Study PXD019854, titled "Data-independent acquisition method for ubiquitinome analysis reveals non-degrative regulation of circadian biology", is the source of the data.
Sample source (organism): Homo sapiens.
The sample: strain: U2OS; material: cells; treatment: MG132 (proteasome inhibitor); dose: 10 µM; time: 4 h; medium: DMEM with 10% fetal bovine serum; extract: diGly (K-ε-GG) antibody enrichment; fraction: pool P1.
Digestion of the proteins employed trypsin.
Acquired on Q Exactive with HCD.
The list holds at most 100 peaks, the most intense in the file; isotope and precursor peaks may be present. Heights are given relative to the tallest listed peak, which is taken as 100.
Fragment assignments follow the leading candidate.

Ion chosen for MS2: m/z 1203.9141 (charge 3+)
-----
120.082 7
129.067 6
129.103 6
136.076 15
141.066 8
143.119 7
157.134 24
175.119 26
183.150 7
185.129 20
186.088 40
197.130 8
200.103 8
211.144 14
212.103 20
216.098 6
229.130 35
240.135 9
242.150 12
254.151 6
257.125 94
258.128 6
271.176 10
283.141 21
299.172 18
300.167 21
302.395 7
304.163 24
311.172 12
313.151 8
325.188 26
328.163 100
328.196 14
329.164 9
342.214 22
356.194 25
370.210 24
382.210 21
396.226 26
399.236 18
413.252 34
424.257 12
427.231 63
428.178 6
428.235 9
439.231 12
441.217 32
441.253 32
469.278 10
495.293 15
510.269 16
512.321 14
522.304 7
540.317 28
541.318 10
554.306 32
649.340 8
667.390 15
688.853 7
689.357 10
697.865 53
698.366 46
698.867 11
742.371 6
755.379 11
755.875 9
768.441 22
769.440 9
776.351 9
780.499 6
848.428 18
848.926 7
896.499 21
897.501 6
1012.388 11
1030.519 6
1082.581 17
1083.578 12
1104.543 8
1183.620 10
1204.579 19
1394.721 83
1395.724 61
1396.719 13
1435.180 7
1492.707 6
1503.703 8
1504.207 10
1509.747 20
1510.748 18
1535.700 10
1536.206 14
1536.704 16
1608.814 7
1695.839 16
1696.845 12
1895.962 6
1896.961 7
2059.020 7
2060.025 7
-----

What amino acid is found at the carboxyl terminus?
R, arginine.

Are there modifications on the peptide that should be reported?
Yes, specifically oxidation on M15.

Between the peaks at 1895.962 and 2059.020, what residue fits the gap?
The gap comes to 163.058. The residue that fits is tyrosine (Y), residue mass 163.063.

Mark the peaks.
mz,ion
129.067,internal-AG
136.076,immonium Y
157.134,a2
175.119,y1
185.129,b2
186.088,internal-AGG
200.103,internal-GAA
212.103,internal-PN
216.098,internal-NT
242.150,b3
257.125,internal-AGGA
258.128,internal-AGGA 13C
271.176,a4
299.172,b4
304.163,y2
313.151,internal-PNT
325.188,y5-H2O(2+)
342.214,a5
370.210,b5
413.252,a6
428.178,internal-DPNT
441.217,y3
441.253,b6
512.321,a7
522.304,b7-H2O
540.317,b7
541.318,b7 13C
554.306,y4
649.340,y10(2+)
667.390,y5
688.853,y11-H2O(2+)
689.357,y11-NH3(2+)
697.865,y11(2+)
698.366,y11(2+) 13C
698.867,y11(2+) 13C2
742.371,b9
755.379,y12(2+)
755.875,y12(2+) 13C
768.441,y6
769.440,y6 13C
848.428,y14(2+)
848.926,y14(2+) 13C
896.499,y7
897.501,y7 13C
1082.581,y8
1083.578,y8 13C
1183.620,y9
1394.721,y11
1395.724,y11 13C
1396.719,y11 13C2
1492.707,y12-NH3
1503.703,y27-CH4SO(2+)
1504.207,y27-CH4SO(2+) 13C
1509.747,y12
1510.748,y12 13C
1535.700,y27(2+)
1536.206,y27(2+) 13C
1536.704,y27(2+) 13C2
1608.814,y13
1695.839,y14
1696.845,y14 13C
1895.962,y16
1896.961,y16 13C
2059.020,y17
2060.025,y17 13C

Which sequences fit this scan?
IAGGAAVSDSSSTSM[Oxidation]NVYSLSVDPNTWQTLLHER [confident, 99%]